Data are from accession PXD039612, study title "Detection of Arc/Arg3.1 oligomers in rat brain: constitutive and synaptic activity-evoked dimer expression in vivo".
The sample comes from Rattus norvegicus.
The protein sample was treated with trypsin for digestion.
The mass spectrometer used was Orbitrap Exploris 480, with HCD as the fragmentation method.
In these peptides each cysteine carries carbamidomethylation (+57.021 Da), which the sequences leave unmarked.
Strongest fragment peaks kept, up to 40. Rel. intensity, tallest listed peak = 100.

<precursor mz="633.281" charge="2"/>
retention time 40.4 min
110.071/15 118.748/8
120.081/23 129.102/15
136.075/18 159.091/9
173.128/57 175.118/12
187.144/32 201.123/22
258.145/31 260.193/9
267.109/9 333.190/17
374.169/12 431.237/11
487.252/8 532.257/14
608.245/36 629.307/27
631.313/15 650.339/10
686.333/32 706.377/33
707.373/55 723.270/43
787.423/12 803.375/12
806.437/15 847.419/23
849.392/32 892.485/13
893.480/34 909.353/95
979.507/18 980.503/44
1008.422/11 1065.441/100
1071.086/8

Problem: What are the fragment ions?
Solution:
175.12,y1 +R
333.19,y3 +TG
608.25,y5 +CD
723.27,y6 +D
909.35,y7 +W
1008.42,y8 +V
1065.44,y9 +G
201.12,b2 +TV
258.15,b3 +G
173.13,a2
159.09,imm(W)

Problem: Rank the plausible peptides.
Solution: TVGVWDCDTGR 99%

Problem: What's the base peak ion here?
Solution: The peak at m/z 1065.441 is assigned to y9, which represents the last 9 residues (GVWDCDTGR), charge 1+.